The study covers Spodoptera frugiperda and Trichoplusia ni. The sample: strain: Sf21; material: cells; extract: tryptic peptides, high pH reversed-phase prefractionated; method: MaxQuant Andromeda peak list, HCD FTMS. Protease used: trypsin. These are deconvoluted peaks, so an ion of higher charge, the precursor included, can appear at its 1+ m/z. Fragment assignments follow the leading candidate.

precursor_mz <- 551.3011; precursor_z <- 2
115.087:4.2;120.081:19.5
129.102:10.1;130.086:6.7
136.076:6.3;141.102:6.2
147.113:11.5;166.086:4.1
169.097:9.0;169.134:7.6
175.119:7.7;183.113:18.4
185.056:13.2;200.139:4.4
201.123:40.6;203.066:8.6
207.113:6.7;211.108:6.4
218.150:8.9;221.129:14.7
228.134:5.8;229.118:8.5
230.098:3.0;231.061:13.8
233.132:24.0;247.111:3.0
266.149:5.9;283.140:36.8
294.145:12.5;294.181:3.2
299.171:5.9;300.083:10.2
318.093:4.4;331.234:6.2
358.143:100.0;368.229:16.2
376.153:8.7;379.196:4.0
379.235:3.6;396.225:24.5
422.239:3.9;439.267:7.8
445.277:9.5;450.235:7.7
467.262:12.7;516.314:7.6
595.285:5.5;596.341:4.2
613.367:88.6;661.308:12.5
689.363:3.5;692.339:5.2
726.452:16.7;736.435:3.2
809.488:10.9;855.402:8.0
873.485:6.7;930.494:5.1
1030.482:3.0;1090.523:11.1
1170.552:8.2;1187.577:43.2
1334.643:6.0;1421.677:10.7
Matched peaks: [(147.113, "y1 +K"), (218.150, "y2 +A"), (331.234, "y3 +L"), (445.277, "y4 +N"), (516.314, "y5 +A"), (613.367, "y6 +P"), (726.452, "y7 +L"), (873.485, "y8 +M[+15.9949]"), (229.118, "b2 +EV"), (376.153, "b3 +M[+15.9949]"), (129.102, "y1-H2O"), (130.086, "y1-NH3"), (200.139, "y2-H2O"), (596.341, "y6-NH3"), (809.488, "y8-CH4SO"), (211.108, "b2-H2O"), (358.143, "b3-H2O"), (201.123, "a2"), (141.102, "int. PA-CO"), (169.097, "int. PA"), (228.134, "int. NL"), (247.111, "int. VM[+15.9949]"), (283.140, "int. PAN"), (299.171, "int. ANL"), (396.225, "int. LPAN"), (467.262, "int. PANLA")]
Call: EVM[+15.9949]LPANLAK - confident
Formula: C48H84N12O15S; Calculated mass: 1100.5900 Da; Explained intensity: 56%; Bond coverage: 8 of 9; Residues whose order the peaks leave open: E1-V2